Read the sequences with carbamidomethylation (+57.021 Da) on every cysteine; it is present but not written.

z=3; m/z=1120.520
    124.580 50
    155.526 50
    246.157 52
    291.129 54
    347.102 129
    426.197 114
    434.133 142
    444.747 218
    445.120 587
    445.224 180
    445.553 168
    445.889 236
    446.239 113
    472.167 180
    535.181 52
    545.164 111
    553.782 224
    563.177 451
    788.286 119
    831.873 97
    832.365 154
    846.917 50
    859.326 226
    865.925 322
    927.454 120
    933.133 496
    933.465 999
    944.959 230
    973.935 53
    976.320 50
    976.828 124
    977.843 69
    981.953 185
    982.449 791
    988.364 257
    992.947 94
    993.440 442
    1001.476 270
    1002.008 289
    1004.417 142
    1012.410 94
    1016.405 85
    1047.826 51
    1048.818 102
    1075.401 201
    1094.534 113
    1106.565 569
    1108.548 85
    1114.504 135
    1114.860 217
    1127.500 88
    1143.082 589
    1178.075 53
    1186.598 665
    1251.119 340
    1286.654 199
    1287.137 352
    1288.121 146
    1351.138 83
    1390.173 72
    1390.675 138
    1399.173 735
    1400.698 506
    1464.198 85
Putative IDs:
  SEGCEPQAESPSVLGTPTSTHTPPPSQQPEAR | high, 90%
Observed mass: 3358.538 Da
Peaks accounted for: 1399.17 is y27++ | 1186.60 is y23++ | 1143.08 is y22++ | 1106.57 is y10+ | 563.18 is b5+ | 1251.12 is y24++ | 865.93 is y16++ | 988.36 is b9+ | 944.96 is y18++ | 859.33 is b8+ | 553.78 is y10++ | 1114.86 is parent-NH3+++ | 1075.40 is b10+ | 1286.65 is y25++ | 434.13 is b4+ | 1390.68 is y27-NH3++ | 1114.50 is parent-H2O+++ | 347.10 is EGC internal | 788.29 is b7+ | 426.20 is EPQA internal | 545.16 is b5-H2O+ | 1127.50 is b22++ | 1390.17 is y27-H2O++ | 1178.08 is y23-NH3++ | 535.18 is a5+ | 246.16 is y2+

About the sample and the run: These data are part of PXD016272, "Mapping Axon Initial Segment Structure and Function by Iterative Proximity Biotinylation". Taxonomy: Rattus norvegicus. Proteins were proteolysed with trypsin. Fragmentation was carried out by HCD.